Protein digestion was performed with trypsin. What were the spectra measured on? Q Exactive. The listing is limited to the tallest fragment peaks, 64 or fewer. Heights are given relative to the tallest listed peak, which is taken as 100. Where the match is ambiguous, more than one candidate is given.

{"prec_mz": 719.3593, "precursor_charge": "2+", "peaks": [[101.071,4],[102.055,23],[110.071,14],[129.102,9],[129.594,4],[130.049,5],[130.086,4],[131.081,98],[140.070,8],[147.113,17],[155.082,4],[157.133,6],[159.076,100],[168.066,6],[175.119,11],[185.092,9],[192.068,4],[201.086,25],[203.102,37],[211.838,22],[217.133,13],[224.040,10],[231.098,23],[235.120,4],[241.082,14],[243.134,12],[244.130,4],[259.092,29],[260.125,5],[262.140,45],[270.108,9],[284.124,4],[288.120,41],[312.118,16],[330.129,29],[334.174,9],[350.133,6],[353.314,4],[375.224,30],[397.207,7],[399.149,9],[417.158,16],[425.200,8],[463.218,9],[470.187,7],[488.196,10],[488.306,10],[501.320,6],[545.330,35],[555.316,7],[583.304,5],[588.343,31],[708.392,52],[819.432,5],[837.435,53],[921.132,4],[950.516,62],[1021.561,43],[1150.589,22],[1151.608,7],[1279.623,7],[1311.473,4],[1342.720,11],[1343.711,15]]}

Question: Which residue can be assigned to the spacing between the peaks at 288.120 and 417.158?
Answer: The spacing comes out at 129.038. That corresponds to glutamate (E), residue mass 129.043.

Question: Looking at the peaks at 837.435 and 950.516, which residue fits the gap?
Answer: For a gap of 113.081, the match is leucine or isoleucine (L/I), with residue mass 113.084.

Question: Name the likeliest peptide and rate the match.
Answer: {"SAEEALEYGLIDK": "99%"}

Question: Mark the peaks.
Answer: y1 +K = 147.113, y2 +D = 262.140, y3 +I = 375.224, y4 +L = 488.306, y5 +G = 545.330, y6 +Y = 708.392, y7 +E = 837.435, y8 +L = 950.516, y9 +A = 1021.561, y10 +E = 1150.589, y11 +E = 1279.623, b2 +SA = 159.076, b3 +E = 288.120, b4 +E = 417.158, b5 +A = 488.196, y1-18 = 129.102, y1-17 = 130.086, y2-18 = 244.130, y7-18 = 819.432, b3-18 = 270.108, b4-18 = 399.149, b5-18 = 470.187, a2 = 131.081, a3 = 260.125, int AE = 201.086, int EE-28 = 231.098, int EE-18 = 241.082, int LE = 243.134, int EE = 259.092, int AEE-18 = 312.118, int AEE = 330.129, int YGL = 334.174, int EYG = 350.133, int LEYG = 463.218, imm. E = 102.055

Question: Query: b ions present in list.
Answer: b2, b3, b4 and b5.

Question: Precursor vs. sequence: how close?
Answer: Calculated m/z 719.3590 implies an error of +0.4 ppm.

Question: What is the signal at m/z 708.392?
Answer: The signal at m/z 708.392 is annotated y6: the last 6 residues (YGLIDK), charge 1+.